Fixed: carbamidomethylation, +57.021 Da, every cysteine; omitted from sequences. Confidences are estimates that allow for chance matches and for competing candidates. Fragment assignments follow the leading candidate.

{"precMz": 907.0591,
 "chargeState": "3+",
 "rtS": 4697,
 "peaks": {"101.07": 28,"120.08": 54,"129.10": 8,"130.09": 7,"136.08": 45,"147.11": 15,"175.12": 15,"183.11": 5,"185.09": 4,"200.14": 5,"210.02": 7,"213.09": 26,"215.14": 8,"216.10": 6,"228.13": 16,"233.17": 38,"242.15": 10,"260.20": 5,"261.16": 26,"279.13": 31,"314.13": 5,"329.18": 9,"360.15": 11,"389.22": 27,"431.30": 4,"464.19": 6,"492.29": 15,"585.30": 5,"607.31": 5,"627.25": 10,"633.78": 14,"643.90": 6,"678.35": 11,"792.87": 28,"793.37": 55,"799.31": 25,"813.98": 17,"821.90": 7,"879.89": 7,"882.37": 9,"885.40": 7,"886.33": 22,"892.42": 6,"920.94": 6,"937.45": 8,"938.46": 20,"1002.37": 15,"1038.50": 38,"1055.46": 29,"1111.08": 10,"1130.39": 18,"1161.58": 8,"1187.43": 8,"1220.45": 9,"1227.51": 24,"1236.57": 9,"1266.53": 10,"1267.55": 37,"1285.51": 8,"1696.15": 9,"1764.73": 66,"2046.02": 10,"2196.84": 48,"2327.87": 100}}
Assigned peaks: 101.07 Q immonium, 136.08 Y immonium, 175.12 y1, 242.15 b2, 314.13 y4++, 329.18 b3, 464.19 y3, 627.25 y4, 799.31 y6, 886.33 y7, 892.42 b8, 1130.39 y9
Shortlist:
* IQSPGYM[Oxidation]VIDDIQLEDSGDYECR, probability 90%
PTMs: oxidation on M7
Molecular formula: C114H175N29O44S2
Theoretical neutral mass: 2718.1789 Da
Explained intensity: 17%
Bonds covered: 9 of 22
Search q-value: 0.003
Precursor neutral mass: 2718.155 Da

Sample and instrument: The sample analysed here came from Drosophila melanogaster. Sample details: strain: w1118; material: sperm from seminal vesicles; time: 7 days old; medium: cornmeal medium. Proteins were digested with trypsin. Instrument: Q Exactive.